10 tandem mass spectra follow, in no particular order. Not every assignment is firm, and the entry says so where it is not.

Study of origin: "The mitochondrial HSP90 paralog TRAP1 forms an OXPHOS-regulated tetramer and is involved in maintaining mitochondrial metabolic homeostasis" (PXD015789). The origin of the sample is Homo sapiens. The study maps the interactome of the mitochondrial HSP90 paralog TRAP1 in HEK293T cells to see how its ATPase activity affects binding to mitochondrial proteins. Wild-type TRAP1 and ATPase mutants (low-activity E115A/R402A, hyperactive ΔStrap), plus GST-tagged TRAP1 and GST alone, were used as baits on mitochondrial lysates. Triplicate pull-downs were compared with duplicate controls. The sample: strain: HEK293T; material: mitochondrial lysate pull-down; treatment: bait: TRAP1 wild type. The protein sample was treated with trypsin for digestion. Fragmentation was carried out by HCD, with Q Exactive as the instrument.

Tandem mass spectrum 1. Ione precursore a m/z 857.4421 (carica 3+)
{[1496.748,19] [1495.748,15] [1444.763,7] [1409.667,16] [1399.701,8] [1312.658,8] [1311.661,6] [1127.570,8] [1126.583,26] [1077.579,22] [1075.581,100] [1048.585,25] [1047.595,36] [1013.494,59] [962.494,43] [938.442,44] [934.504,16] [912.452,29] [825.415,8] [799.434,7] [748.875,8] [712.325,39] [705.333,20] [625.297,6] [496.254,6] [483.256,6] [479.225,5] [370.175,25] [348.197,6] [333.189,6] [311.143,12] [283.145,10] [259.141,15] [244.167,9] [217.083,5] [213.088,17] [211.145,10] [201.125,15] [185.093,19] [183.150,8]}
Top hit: [Acetyl]-LLRYESSALPSGQLTSLSEYASR
Reliability: 70%
Other possibilities: n/a
Annotated peaks: {"1075.581": "b9+", "1013.494": "y9+", "962.494": "b8+", "712.325": "y6+", "1047.595": "a9+", "912.452": "y8+", "1126.583": "y10+", "370.175": "internal-PSGQ", "1496.748": "y14+ isotope", "185.093": "internal-PS", "934.504": "a8+", "201.125": "internal-SL", "1495.748": "y14+", "211.145": "internal-LP", "825.415": "y7+", "1312.658": "y12+ isotope", "183.150": "internal-LP-CO", "1444.763": "b13+", "1311.661": "y12+", "496.254": "y4+", "483.256": "internal-PSGQL", "625.297": "y5+", "333.189": "y3+", "217.083": "internal-ES", "479.225": "y4-NH3+"}

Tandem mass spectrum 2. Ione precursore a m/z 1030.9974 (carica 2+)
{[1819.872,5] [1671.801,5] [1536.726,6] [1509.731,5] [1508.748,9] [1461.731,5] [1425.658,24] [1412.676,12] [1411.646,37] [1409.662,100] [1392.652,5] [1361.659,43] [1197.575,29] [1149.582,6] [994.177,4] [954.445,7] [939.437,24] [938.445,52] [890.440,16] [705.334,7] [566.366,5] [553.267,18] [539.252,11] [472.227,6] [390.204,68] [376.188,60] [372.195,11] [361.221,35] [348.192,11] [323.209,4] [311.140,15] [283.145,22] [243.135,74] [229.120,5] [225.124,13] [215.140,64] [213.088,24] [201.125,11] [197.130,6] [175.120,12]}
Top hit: [Acetyl]-SIFYVPDMKPSMFDVSR
Reliability: 85%
Other possibilities: n/a
Mods: acetylation on the N-terminus
Chemical formula: C94H141N21O27S2
Order taken from the database: S1-I2, P6-D7, M8-K9, P10-D14, V15-S16
Annotated peaks: {"1409.662": "y12+", "243.135": "b2+", "390.204": "b3+", "215.140": "a2+", "938.445": "y8+", "361.221": "y3+", "1197.575": "y10+", "213.088": "internal-PD", "283.145": "internal-FY-CO", "553.267": "b4+", "311.140": "internal-FY", "225.124": "b2-H2O+", "175.120": "y1+", "372.195": "b3-H2O+", "705.334": "y12++", "197.130": "internal-VP", "472.227": "internal-PDMK", "1671.801": "y14+"}

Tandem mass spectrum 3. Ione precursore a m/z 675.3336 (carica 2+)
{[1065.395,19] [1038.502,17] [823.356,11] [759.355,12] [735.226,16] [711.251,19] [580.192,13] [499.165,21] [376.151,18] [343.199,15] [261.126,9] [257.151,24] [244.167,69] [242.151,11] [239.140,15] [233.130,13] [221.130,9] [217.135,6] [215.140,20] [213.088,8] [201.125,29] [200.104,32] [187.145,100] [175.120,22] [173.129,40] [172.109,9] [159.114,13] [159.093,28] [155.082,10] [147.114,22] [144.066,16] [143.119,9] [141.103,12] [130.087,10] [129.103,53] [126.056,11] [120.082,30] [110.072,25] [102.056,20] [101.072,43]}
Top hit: TLQAIWM[Oxidation]MDPK
Reliability: 50%
Other possibilities: TLQAIWMM[Oxidation]DPK [45%]
These differ only in where the modification sits.
Annotated peaks for the leading candidate: {"187.145": "a2+", "244.167": "y2+", "129.103": "y1-H2O+", "101.072": "immonium Q", "159.093": "immonium W", "147.114": "y1+", "215.140": "b2+", "343.199": "b3+", "580.192": "internal-WM[Oxidation]MD", "759.355": "y6-CH4SO+", "823.356": "y6+", "130.087": "y1-NH3+"}

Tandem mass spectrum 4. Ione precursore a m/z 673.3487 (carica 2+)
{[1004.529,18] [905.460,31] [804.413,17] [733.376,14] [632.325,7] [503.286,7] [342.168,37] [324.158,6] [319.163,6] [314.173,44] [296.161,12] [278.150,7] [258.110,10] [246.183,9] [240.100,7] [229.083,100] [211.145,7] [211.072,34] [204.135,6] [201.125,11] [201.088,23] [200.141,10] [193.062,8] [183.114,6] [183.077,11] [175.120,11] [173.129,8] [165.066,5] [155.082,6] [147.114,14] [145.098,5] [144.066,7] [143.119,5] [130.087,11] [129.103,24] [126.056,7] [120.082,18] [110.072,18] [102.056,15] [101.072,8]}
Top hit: [Acetyl]-EGIVTATEQEVK
Reliability: 85%
Other possibilities: n/a
Mods: acetylation on the N-terminus
Chemical formula: C57H96N14O23
Order taken from the database: E1-G2, Q9-E10
Annotated peaks: {"229.083": "b2+", "314.173": "a3+", "342.168": "b3+", "211.072": "b2-H2O+", "905.460": "y8+", "129.103": "y1-H2O+", "201.088": "a2+", "1004.529": "y9+", "804.413": "y7+", "102.056": "immonium E", "733.376": "y6+", "147.114": "y1+", "130.087": "y1-NH3+", "201.125": "internal-VT", "258.110": "internal-EQ", "246.183": "y2+", "101.072": "immonium Q", "173.129": "internal-VT-CO", "503.286": "y4+", "144.066": "a1+", "240.100": "internal-EQ-H2O", "632.325": "y5+", "324.158": "b3-H2O+", "183.114": "internal-VT-H2O"}

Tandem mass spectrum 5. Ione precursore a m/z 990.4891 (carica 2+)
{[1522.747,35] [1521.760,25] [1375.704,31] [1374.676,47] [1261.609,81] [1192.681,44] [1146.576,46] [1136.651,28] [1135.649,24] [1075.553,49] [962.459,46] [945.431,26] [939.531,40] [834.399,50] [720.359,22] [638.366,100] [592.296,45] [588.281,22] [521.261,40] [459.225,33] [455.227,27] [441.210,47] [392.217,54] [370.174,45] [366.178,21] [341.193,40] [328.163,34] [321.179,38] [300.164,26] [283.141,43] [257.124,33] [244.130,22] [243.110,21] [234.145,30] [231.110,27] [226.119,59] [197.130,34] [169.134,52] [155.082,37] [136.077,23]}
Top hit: SGSK[Formyl]AFLDALQNQAEASSK
Reliability: 90%
Other possibilities: n/a
Mods: formylation on K4
Chemical formula: C83H134N24O32
Order taken from the database: S1-A5, S18-K19
Annotated peaks: {"1261.609": "y12+", "226.119": "internal-SK[Formyl]-H2O", "392.217": "y4+", "834.399": "b8+", "1075.553": "y10+", "441.210": "b5-H2O+", "1374.676": "y13+", "1146.576": "b11+", "962.459": "y9+", "592.296": "y6+", "370.174": "b4-H2O+", "521.261": "y5+", "321.179": "y3+", "459.225": "b5+", "234.145": "y2+", "945.431": "y9-NH3+", "1521.760": "y14+", "244.130": "internal-SK[Formyl]", "588.281": "b6-H2O+", "720.359": "y7+", "243.110": "internal-QN"}

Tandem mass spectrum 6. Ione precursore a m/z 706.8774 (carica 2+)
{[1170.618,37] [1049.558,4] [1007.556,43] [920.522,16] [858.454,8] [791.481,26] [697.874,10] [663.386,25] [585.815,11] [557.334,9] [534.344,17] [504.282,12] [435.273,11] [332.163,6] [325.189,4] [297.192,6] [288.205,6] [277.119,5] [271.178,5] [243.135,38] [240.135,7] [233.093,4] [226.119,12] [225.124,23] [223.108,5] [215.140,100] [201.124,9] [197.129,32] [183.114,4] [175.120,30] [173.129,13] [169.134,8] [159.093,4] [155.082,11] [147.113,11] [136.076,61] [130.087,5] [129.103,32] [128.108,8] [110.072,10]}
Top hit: [Acetyl]-SLYSEKEVFIR
Reliability: 85%
Other possibilities: n/a
Mods: acetylation on the N-terminus
Chemical formula: C65H101N15O20
Order taken from the database: S1-L2
Annotated peaks: {"215.140": "a2+", "136.076": "immonium Y", "1007.556": "y8+", "243.135": "b2+", "1170.618": "y9+", "175.120": "y1+", "791.481": "y6+", "663.386": "y5+", "225.124": "b2-H2O+", "534.344": "y4+", "920.522": "y7+", "504.282": "y8++", "435.273": "y3+", "585.815": "y9++", "697.874": "p-H2O++", "288.205": "y2+", "271.178": "y2-NH3+"}

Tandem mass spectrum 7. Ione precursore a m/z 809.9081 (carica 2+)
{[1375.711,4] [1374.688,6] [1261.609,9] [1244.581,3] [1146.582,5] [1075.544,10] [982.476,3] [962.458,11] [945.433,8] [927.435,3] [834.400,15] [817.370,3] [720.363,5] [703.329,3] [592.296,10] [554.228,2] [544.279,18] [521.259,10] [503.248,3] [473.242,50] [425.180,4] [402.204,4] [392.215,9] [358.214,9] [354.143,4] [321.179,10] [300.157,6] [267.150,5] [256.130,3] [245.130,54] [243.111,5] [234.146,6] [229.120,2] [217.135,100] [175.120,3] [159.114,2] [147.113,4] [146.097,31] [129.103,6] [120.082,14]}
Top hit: [Delta:H(2)C(2)]-AFLDALQNQAEASSK
Reliability: 90%
Other possibilities: n/a
Mods: an acetaldehyde adduct on the N-terminus
Order taken from the database: A1-F2
Annotated peaks: {"217.135": "a2+", "245.130": "b2+", "473.242": "b4+", "544.279": "b5+", "834.400": "y8+", "120.082": "immonium F", "962.458": "y9+", "592.296": "y6+", "521.259": "y5+", "321.179": "y3+", "1075.544": "y10+", "392.215": "y4+", "358.214": "b3+", "1261.609": "y12+", "945.433": "y9-NH3+", "300.157": "internal-LDA", "234.146": "y2+", "1374.688": "y13+", "129.103": "y1-H2O+", "1146.582": "y11+", "243.111": "internal-QN", "720.363": "y7+", "147.113": "y1+", "703.329": "y7-NH3+", "503.248": "y5-H2O+", "1244.581": "y12-NH3+", "817.370": "y8-NH3+", "229.120": "internal-LD"}

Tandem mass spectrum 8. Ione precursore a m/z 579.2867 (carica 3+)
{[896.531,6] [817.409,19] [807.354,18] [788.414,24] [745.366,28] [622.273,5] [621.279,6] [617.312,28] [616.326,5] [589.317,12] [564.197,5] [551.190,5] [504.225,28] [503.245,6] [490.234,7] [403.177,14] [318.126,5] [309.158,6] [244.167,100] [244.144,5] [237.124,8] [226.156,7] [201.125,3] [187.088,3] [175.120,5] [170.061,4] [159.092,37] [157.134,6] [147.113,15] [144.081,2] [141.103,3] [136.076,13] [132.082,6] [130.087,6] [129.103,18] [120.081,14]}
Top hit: RMN[Deamidated]TLQAIWMMDPK
Reliability: 98%
Other possibilities: n/a
Mods: deamidation on N3
Chemical formula: C75H122N20O21S3
Order taken from the database: R1-N3, A7-I8, M11-D12
Annotated peaks: {"244.167": "y2+", "159.092": "immonium W", "504.225": "b4+", "617.312": "b5+", "745.366": "b6+", "807.354": "y6+", "129.103": "y1-H2O+", "147.113": "y1+", "403.177": "b3+", "589.317": "a5+", "226.156": "y2-H2O+", "490.234": "y4+", "621.279": "y5+", "309.158": "b5++", "130.087": "y1-NH3+", "564.197": "internal-WMMD", "318.126": "internal-WM"}

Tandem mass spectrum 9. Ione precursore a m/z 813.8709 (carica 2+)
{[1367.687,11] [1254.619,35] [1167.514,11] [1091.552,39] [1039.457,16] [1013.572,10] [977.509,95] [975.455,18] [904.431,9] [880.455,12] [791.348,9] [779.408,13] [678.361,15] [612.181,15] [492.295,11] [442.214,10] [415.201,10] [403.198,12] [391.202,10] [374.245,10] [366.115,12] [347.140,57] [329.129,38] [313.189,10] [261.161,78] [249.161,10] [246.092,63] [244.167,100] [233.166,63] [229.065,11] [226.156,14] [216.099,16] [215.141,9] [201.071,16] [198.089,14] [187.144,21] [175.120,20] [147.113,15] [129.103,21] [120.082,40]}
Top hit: MNTLQAIWM[Oxidation]M[Dioxidation]DPK
Reliability: 35%
Other possibilities: MNTLQAIW[Dioxidation]M[Oxidation]MDPK [30%]; MNTLQAIW[Dioxidation]MM[Oxidation]DPK [20%]
These differ only in where the modification sits.
Annotated peaks for the leading candidate: {"244.167": "y2+", "246.092": "b2+", "347.140": "b3+", "329.129": "b3-H2O+", "129.103": "y1-H2O+", "1039.457": "y8+", "147.113": "y1+", "612.181": "internal-WM[Oxidation]M[Dioxidation]D", "226.156": "y2-H2O+", "1167.514": "y9+", "229.065": "b2-NH3+", "313.189": "internal-LQA", "442.214": "b4-H2O+", "904.431": "y7-CH4SO+"}

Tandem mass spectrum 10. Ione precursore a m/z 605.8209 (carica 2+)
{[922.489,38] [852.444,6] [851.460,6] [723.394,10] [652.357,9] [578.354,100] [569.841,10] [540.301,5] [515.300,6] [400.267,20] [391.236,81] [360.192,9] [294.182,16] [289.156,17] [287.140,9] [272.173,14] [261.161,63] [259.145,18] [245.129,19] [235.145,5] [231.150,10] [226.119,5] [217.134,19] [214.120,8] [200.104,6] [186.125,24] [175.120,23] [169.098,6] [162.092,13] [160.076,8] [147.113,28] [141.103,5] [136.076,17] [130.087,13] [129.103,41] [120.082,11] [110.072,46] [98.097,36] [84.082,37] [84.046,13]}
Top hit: [Delta:H(2)C(2)]-YVAQAHDKPR
Reliability: 80%
Other possibilities: n/a
Annotated peaks: {"261.161": "a2+", "110.072": "immonium H", "922.489": "y8+", "84.082": "immonium K-NH3", "175.120": "y1+", "400.267": "y3+", "136.076": "immonium Y", "289.156": "b2+", "272.173": "y2+", "84.046": "immonium Q-NH3", "162.092": "a1+", "723.394": "y6+", "652.357": "y5+", "360.192": "b3+", "515.300": "y4+", "851.460": "y7+"}